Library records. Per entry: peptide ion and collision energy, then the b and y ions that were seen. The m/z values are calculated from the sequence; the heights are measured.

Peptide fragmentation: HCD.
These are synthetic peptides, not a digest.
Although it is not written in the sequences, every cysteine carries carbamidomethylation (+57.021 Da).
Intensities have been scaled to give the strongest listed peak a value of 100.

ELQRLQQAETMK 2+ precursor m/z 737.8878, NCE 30
BEGIN PEAKS
147.113;75% = y1,
278.153;75% = y2,
379.201;75% = y3,
448.751;8% = b7^2,
484.270;25% = b8^2,
508.244;17% = y4,
527.294;17% = b4,
548.791;25% = b9^2,
579.281;25% = y5,
599.315;33% = b10^2,
640.378;17% = b5,
673.366;33% = y11^2,
707.339;17% = y6,
768.436;42% = b6,
896.495;42% = b7,
948.482;17% = y8,
967.532;42% = b8,
1096.575;100% = b9,
1197.622;75% = b10,
1328.663;58% = b11
END PEAKS

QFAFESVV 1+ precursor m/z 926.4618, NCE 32
BEGIN PEAKS
217.155;4% = y2,
276.134;66% = b2,
304.187;4% = y3,
347.171;100% = b3,
494.240;15% = b4,
623.282;8% = b5,
710.314;9% = b6
END PEAKS

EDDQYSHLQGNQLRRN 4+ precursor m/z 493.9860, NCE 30
BEGIN PEAKS
133.061;18% = y1,
245.077;3% = b2,
412.562;47% = y10^3,
429.239;24% = y7^2,
441.573;100% = y11^3,
493.268;43% = y8^2,
495.927;84% = y12^3,
538.613;7% = y13^3,
549.810;64% = y9^2,
576.956;32% = y14^3,
615.298;14% = y15^3,
618.339;21% = y10^2,
661.855;28% = y11^2,
743.387;14% = y12^2
END PEAKS

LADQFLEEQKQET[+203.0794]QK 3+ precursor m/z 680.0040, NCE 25
BEGIN PEAKS
147.113;5% = y1,
185.128;90% = b2,
275.171;5% = y2,
300.155;24% = b3,
428.214;14% = b4,
482.751;3% = y6^2,
546.780;4% = y7^2,
575.282;15% = b5,
579.298;3% = y3,
611.302;5% = y8^2,
665.836;1% = b11^2,
675.823;10% = y9^2,
688.366;8% = b6,
730.357;3% = b12^2,
732.365;23% = y10^2,
805.899;29% = y11^2,
817.409;19% = b7,
836.400;5% = y5,
869.928;16% = y12^2,
927.442;100% = y13^2,
946.452;4% = b8,
962.960;42% = y14^2,
1074.510;2% = b9,
1459.706;1% = b12
END PEAKS

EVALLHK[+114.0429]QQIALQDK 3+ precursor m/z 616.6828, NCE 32
BEGIN PEAKS
147.113;21% = y1,
229.118;32% = b2,
262.140;37% = y2,
300.155;13% = b3,
390.198;30% = y3,
413.239;3% = b4,
503.282;41% = y4,
517.293;6% = b8^2,
526.324;1% = b5,
574.320;100% = y5,
581.322;3% = b9^2,
593.333;7% = y9^2,
661.862;76% = y10^2,
663.382;3% = b6,
687.404;45% = y6,
718.404;57% = y11^2,
774.946;28% = y12^2,
810.465;100% = y13^2,
815.462;19% = y7,
859.999;5% = y14^2,
905.520;2% = b7,
943.521;14% = y8,
1033.579;2% = b8,
1185.659;19% = y9,
1322.718;6% = y10
END PEAKS

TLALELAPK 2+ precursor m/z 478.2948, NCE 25
BEGIN PEAKS
215.139;54% = b2,
244.166;15% = y2,
286.176;13% = b3,
315.203;5% = y3,
371.229;1% = y7^2,
399.260;2% = b4,
427.771;3% = y8^2,
428.287;4% = y4,
557.329;10% = y5,
670.413;19% = y6,
741.451;100% = y7,
854.535;2% = y8
END PEAKS

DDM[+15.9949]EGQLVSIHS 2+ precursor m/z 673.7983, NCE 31
BEGIN PEAKS
231.061;10% = b2,
243.109;76% = y2,
356.193;12% = y3,
378.097;50% = b3,
443.225;100% = y4,
507.139;13% = b4,
542.293;43% = y5,
558.771;10% = y10^2,
564.161;6% = b5,
621.277;2% = b11^2,
655.377;35% = y6,
692.219;11% = b6,
783.436;10% = y7,
805.303;15% = b7,
840.457;47% = y8,
904.372;6% = b8,
969.500;26% = y9,
1116.535;3% = y10
END PEAKS

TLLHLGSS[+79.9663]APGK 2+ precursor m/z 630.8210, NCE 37
BEGIN PEAKS
147.113;42% = y1,
204.134;30% = y2,
215.139;54% = b2,
301.187;100% = y3,
328.223;4% = b3,
372.224;43% = y4,
465.282;36% = b4,
467.213;4% = y9^2,
578.366;24% = b5,
635.388;9% = b6,
683.276;5% = y7,
1046.503;6% = y10
END PEAKS

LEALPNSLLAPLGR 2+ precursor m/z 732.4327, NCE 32
BEGIN PEAKS
175.119;2% = y1,
232.140;2% = y2,
243.134;59% = b2,
314.171;100% = b3,
427.255;4% = b4,
442.277;21% = y4,
513.314;17% = y5,
519.309;19% = y10^2,
575.851;3% = y11^2,
626.398;16% = y6,
739.482;6% = y7,
826.515;8% = y8,
940.557;6% = y9,
1037.610;87% = y10,
1150.694;3% = y11,
1221.731;5% = y12
END PEAKS

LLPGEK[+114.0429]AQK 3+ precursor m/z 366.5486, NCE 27
BEGIN PEAKS
147.113;10% = y1,
227.175;15% = b2,
275.171;2% = y2,
346.208;4% = y3,
359.198;1% = y5^2,
436.235;100% = y7^2,
492.777;2% = y8^2,
588.346;4% = y4,
717.389;5% = y5,
774.410;18% = y6
END PEAKS

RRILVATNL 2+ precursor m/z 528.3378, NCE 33
BEGIN PEAKS
246.145;29% = y2,
270.192;8% = b4^2,
313.210;8% = b2,
319.727;18% = b5^2,
347.193;8% = y3,
355.245;28% = b6^2,
405.769;37% = b7^2,
418.230;4% = y4,
426.294;4% = b3,
450.287;4% = y8^2,
462.791;100% = b8^2,
517.298;2% = y5,
539.378;5% = b4,
638.446;6% = b5,
709.483;13% = b6,
810.531;4% = b7,
899.567;4% = y8,
924.574;7% = b8
END PEAKS

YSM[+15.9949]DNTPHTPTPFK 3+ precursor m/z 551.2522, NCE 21
BEGIN PEAKS
147.113;9% = y1,
251.103;43% = b2,
391.234;6% = y3,
398.138;4% = b3,
414.224;2% = y7^2,
462.751;13% = y8^2,
481.687;7% = b8^2,
513.165;7% = b4,
513.274;8% = y9^2,
532.211;12% = b9^2,
570.296;18% = y10^2,
589.334;14% = y5,
627.208;1% = b5,
627.809;36% = y11^2,
631.261;3% = b11^2,
690.382;7% = y6,
701.327;96% = y12^2,
728.256;2% = b6,
744.843;100% = y13^2,
753.322;3% = b13^2,
827.441;1% = y7,
924.494;4% = y8
END PEAKS

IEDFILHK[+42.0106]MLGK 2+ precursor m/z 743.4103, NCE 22
BEGIN PEAKS
147.113;5% = y1,
204.134;33% = y2,
317.218;20% = y3,
358.161;16% = b3,
505.229;22% = b4,
564.834;28% = y9^2,
622.347;100% = y10^2,
686.868;24% = y11^2,
731.397;20% = b6,
755.423;55% = y6,
868.507;71% = y7,
981.591;28% = y8,
1038.562;9% = b8,
1169.602;19% = b9,
1243.687;22% = y10,
1282.686;46% = b10,
1339.708;22% = b11
END PEAKS

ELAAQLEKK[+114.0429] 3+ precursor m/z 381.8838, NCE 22
BEGIN PEAKS
195.129;3% = y2^2,
243.134;15% = b2,
259.650;3% = y3^2,
261.156;12% = y1,
316.192;17% = y4^2,
380.222;47% = y5^2,
389.251;15% = y2,
415.740;52% = y6^2,
442.248;3% = b8^2,
451.259;63% = y7^2,
513.267;6% = b5,
518.293;43% = y3,
631.377;100% = y4,
759.436;18% = y5,
830.473;3% = y6
END PEAKS